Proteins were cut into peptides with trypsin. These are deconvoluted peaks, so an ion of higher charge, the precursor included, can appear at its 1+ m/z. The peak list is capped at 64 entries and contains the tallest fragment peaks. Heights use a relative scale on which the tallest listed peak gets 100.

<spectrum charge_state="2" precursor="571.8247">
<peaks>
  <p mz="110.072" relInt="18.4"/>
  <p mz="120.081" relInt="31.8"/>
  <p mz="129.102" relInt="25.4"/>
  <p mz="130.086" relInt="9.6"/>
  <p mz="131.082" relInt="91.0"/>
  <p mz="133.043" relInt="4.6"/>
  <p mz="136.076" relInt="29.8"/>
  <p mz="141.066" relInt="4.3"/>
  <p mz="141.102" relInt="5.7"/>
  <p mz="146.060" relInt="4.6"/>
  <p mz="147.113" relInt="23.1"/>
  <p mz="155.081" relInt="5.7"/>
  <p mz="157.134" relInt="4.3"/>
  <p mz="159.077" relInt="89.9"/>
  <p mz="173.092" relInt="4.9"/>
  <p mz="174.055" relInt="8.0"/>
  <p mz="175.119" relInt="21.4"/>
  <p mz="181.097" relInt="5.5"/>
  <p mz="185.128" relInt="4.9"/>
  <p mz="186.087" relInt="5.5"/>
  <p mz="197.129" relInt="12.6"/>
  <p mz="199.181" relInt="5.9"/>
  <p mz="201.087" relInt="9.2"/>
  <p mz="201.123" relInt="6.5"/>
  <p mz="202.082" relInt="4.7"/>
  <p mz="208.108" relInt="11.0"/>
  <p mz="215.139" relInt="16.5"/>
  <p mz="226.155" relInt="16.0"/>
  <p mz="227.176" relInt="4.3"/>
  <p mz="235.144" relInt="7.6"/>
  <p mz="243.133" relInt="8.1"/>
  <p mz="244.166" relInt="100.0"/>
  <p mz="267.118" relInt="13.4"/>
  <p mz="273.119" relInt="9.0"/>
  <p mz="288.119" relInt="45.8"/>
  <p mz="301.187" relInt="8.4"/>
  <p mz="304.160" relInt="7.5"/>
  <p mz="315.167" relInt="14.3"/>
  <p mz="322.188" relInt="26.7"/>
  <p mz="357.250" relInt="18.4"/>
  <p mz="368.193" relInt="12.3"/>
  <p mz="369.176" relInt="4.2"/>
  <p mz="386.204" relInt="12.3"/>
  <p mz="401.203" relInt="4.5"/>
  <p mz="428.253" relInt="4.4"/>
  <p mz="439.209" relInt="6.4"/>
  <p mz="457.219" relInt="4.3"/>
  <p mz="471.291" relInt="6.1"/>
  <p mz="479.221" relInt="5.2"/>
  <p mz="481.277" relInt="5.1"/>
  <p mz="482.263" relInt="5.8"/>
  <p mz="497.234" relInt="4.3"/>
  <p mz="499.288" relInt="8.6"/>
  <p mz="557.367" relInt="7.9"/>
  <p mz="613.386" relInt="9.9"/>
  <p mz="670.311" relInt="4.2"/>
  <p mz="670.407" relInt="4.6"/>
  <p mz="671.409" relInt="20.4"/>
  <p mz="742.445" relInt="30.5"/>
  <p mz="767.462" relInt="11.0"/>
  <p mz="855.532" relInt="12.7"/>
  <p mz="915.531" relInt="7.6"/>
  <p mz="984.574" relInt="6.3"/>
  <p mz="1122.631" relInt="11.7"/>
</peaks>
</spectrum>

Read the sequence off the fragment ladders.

For precursor m/z 571.8247 and charge 2+: neutral mass 1141.635 Da.

y series, read from the C-terminus, beginning at water plus a proton (19.018):
y1 147.113: +128.095 = K
y2 244.166: +97.053 = P
y3 357.250: +113.084 = L/I
y5 557.367: +200.117 = a gap (could be L/I + S, or T + V, in either order)
y6 671.409: +114.042 = N
y7 742.445: +71.036 = A
y8 855.532: +113.087 = L/I
y9 984.574: +129.042 = E
Beyond the last y ion, up to the whole peptide (MH+): 158.07 = a gap (could be A + S, or G + T, in either order)

Start at 1.007 (a proton) and follow the b series from the N-terminus:
b2 159.077: +158.070 = a gap (could be A + S, or G + T, in either order)
b3 288.119: +129.042 = E
b4 401.203: +113.084 = L/I

Sequence with mass gaps: <158.070>ELAN<200.117>LPK. I and L are not distinguished.

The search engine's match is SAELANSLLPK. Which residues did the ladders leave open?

SA weighs 158.069, for the gap of 158.070.
SL weighs 200.116, for the gap of 200.117.
The peptide's calculated mass is 1141.634 Da.

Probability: 0.99
Peak identities:
- 147.113: y1 +K
- 244.166: y2 +P
- 357.250: y3 +L
- 557.367: y5 +SL
- 671.409: y6 +N
- 742.445: y7 +A
- 855.532: y8 +L
- 984.574: y9 +E
- 159.077: b2 +SA
- 288.119: b3 +E
- 401.203: b4 +L
- 129.102: y1-H2O
- 130.086: y1-NH3
- 226.155: y2-H2O
- 141.066: b2-H2O
- 131.082: a2
- 157.134: int LA-CO
- 173.092: int AE-CO
- 185.128: int LA
- 186.087: int AN
- 199.181: int LL-CO
- 201.087: int AE
- 201.123: int SL
- 202.082: int NS
- 215.139: int EL-CO
- 227.176: int LL
- 243.133: int EL
- 273.119: int ANS
- 315.167: int NSL
- 386.204: int LANS
- 428.253: int NSLL